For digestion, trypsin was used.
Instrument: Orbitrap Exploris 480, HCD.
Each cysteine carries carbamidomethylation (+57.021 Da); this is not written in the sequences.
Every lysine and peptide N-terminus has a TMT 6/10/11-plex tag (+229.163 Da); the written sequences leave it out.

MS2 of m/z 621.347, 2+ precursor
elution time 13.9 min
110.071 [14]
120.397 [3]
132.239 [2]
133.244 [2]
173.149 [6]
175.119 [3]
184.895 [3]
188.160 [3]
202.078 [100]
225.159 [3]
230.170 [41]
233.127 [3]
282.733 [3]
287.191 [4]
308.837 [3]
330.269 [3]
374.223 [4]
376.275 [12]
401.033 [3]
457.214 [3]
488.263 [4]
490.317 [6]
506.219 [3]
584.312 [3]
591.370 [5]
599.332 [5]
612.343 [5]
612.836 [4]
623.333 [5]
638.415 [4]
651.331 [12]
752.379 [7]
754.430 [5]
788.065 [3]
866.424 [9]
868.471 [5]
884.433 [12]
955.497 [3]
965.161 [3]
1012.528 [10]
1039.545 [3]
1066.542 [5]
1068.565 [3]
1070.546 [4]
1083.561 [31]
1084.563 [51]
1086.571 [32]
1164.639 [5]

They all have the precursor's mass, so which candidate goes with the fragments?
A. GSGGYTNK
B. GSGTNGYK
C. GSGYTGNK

A (GSGGYTNK). Series b and y, matched ions: 12 for A, 6 for B and 8 for C.

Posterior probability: 0.99
Peak assignments: cleaved tag 230.170, b1 287.191, b2 374.223, y1 376.275, b4 488.263, y2 490.317, y3 591.370, prec-H2O 2+ 612.343, prec-NH3 2+ 612.836, a5 623.333, b5 651.331, b6 752.379, y4 754.430, b7 866.424, y6 868.471, y7 955.497